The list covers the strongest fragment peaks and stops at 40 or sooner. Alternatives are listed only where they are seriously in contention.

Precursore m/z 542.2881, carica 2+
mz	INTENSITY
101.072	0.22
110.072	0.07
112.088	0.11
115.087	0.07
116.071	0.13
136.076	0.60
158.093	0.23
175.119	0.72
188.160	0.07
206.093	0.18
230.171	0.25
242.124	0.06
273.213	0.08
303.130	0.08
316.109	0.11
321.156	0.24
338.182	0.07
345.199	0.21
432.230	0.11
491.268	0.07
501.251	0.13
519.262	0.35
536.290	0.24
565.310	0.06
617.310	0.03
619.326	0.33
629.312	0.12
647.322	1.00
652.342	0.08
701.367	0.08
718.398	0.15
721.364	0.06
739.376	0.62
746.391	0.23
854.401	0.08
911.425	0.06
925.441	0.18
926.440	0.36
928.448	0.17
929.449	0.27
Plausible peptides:
1. [+229.1629]-DSSQVYR, probability 99%
Mods: a TMT 6/10/11-plex tag on the N-terminus; Explained intensity: 73%; Protein: Protein phosphatase 1 regulatory subunit 3A (Ppp1r3a, Q99MR9); Position in protein: 888-894; Measured neutral mass: 1082.562 Da
Assignments: Imm-Q = 101.072; Imm-R-NH3 = 112.088; Imm-Y = 136.076; y1-NH3 = 158.093; y1 = 175.119; intact tag = 230.171; internal SSQ = 303.130; y2-NH3 = 321.156; y2 = 338.182; b1 = 345.199; b2 = 432.230; a3 = 491.268; b3-H2O = 501.251; b3 = 519.262; y4 = 565.310; a4 = 619.326; b4-H2O = 629.312; b4 = 647.322; y5 = 652.342; a5 = 718.398; y6-H2O = 721.364; y6 = 739.376; b5 = 746.391

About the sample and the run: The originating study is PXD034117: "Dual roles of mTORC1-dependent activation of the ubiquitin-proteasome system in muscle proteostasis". Derived from Mus musculus. Recorded for this sample: material: skeletal muscle. Protein cleavage by trypsin. Spectra were acquired on Q Exactive HF.